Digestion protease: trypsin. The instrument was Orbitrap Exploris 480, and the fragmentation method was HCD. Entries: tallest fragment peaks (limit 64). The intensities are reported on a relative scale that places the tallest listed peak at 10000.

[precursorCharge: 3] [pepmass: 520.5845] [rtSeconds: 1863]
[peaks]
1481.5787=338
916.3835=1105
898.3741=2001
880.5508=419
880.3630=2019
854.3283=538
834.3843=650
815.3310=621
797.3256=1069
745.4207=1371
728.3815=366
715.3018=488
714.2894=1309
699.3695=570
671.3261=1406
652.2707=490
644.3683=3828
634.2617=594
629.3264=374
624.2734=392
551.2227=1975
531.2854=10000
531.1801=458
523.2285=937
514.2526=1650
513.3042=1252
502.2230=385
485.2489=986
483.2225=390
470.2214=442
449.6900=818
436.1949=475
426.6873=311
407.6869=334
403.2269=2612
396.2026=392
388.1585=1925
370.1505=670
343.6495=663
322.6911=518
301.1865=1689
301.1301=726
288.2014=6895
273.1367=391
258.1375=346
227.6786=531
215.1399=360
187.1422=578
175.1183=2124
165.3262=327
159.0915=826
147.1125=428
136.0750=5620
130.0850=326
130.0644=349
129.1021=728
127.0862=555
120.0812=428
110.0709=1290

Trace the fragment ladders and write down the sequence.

In neutral form, the 3+ precursor at m/z 520.5845 has a mass of 1558.732 Da.

The y ions, taken from the C-terminus, build up from water plus a proton (19.018):
y1 175.1183: +156.1005 = R
y2 288.2014: +113.0831 = L/I
y3 403.2269: +115.0255 = D
y4 531.2854: +128.0585 = Q
y5 644.3683: +113.0829 = L/I
y6 745.4207: +101.0524 = T
Taking the last y ion from MH+ leaves 814.32 = an unassigned stretch

In the b series, reading runs from the N-terminus and begins at a proton (1.007):
b ion 388.1585: +387.1512 = an unassigned stretch
b ion 551.2227: +163.0642 = Y
b ion 714.2894: +163.0667 = Y
b ion 815.3310: +101.0416 = T
b ion 916.3835: +101.0525 = T

From these steps alone: <gap 387.1512>YYTTLQDLR. I and L are not distinguished.

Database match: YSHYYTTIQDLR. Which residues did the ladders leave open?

Gap 387.1512 -> YSH (387.154)
Peptide mass: 1558.742 Da (calculated).

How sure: 99%
Peak annotations: y4 at 531.2854; y2 at 288.2014; imm Y at 136.0750; y5 at 644.3683; y3 at 403.2269; y1 at 175.1183; b7-H2O at 898.3741; b4 at 551.2227; b3 at 388.1585; y4-NH3 at 514.2526; y6 at 745.4207; b5 at 714.2894; imm H at 110.0709; b7 at 916.3835; b6-H2O at 797.3256; a4 at 523.2285; b7-H2O²⁺ at 449.6900; HY internal at 301.1301; b3-H2O at 370.1505; b6 at 815.3310; TI-CO internal at 187.1422; y5²⁺ at 322.6911; y6-NH3 at 728.3815; TI internal at 215.1399